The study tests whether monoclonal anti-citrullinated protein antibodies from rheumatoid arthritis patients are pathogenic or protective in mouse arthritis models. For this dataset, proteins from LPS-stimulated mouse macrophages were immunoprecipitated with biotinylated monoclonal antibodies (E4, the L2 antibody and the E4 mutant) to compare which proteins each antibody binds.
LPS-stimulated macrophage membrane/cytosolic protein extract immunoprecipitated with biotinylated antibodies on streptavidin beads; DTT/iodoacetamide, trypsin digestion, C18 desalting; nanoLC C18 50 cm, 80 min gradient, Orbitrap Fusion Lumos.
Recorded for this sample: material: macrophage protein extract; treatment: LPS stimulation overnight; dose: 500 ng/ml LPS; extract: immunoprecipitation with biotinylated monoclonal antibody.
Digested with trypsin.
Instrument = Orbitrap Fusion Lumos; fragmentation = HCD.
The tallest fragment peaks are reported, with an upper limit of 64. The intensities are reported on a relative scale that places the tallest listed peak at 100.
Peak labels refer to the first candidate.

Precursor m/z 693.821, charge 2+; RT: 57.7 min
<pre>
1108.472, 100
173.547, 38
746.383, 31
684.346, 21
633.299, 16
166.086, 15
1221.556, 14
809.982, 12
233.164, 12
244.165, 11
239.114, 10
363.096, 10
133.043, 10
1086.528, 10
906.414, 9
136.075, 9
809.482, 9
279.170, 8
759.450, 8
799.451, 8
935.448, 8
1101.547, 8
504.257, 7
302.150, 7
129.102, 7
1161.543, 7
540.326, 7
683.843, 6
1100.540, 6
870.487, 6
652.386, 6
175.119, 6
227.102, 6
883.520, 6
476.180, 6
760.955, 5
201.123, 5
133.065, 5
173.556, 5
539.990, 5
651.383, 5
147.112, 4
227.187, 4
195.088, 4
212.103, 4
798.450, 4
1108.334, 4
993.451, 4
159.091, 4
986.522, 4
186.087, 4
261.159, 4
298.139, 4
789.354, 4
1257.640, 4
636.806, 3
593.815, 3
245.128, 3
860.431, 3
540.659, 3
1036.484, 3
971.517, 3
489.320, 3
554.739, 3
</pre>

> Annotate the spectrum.
* 166.086 = y1
* 279.170 = y2
* 504.257 = b4
* 633.299 = b5
* 746.383 = b6
* 906.414 = b7
* 993.451 = b8
* 1108.472 = b9
* 554.739 = b9++
* 1221.556 = b10
* 261.159 = y2-H2O
* 363.096 = int C[Carbamidomethyl]SD
* 476.180 = int LC[Carbamidomethyl]SD
* 133.043 = imm C(cam)

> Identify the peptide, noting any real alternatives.
ARFEELC[Carbamidomethyl]SDLF (99%)

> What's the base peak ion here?
That peak, m/z 1108.472, is b9: the first 9 residues (ARFEELCSD), charge 1+.

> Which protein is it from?
Heat shock 70 kDa protein 1A (Hspa1a, Q61696), residues 300 to 310 (shared; other genes: 3).

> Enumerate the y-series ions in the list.
y1 and y2.

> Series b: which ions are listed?
b4, b5, b6, b7, b8, b9 and b10.